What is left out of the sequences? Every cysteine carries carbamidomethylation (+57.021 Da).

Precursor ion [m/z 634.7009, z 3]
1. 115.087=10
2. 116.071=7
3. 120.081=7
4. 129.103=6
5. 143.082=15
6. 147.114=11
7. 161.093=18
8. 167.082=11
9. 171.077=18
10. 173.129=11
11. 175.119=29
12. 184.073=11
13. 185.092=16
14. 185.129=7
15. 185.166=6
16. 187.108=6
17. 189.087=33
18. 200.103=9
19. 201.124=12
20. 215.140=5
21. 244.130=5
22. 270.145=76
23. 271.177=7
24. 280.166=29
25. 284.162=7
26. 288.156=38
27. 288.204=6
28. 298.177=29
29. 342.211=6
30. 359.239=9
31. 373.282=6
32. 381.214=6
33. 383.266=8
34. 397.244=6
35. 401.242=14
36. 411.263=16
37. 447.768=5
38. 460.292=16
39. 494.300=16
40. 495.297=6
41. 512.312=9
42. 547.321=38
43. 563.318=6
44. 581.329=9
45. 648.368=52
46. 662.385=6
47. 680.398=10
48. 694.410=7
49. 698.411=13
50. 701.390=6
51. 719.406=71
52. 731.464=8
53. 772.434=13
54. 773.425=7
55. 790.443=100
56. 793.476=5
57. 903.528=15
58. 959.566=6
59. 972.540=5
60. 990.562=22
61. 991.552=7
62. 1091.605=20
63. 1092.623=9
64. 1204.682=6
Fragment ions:
y8+ 790.443
b3-H2O+ 270.145
y7+ 719.406
y6+ 648.368
b3+ 288.156
y5+ 547.321
b2+ 189.087
int LPS-H2O 280.166
y1+ 175.119
int LPS 298.177
y10+ 990.562
y11+ 1091.605
a2+ 161.093
b2-H2O+ 171.077
y4+ 460.292
int LPSL 411.263
int PS 185.092
y9+ 903.528
int AA 143.082
b4+ 401.242
b7+ 698.411
y8-H2O+ 772.434
int SL 201.124
int SL-CO 173.129
int PS-H2O 167.082
b7-H2O+ 680.398
int AA-CO 115.087
int PSLLT 512.312
y3+ 359.239
y2-NH3+ 271.177
y8-NH3+ 773.425
int IA 185.129
y3-NH3+ 342.211
y7-H2O+ 701.390
int SV 187.108
y2+ 288.204
y12+ 1204.682
int SVLP 397.244
b8-H2O+ 793.476
y10-H2O+ 972.540
int AAT 244.130
int LT 215.140
Hits:
1. TSVLPSLLTSIAATSTALR, confident, 99%
Mods: none
Molecular formula: C83H148N22O28
Error: -1.3 ppm
Share of listed intensity explained: 83%
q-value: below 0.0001
From protein: fructose-bisphosphatase (NCU04483, Q7RYC4)
Protein positions: 39-57
Observed mass: 1901.081 Da

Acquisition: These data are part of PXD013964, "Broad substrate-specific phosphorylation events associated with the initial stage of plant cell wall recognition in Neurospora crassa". Species sampled: Neurospora crassa. The sample: strain: FGSC 2489; genotype: wild type; medium: Vogel's salts, pre-grown on 2% sucrose; treatment: D-xylose; dose: 2 mM; time: 2 minute. Digestion enzyme: trypsin. Which instrument? Q Exactive.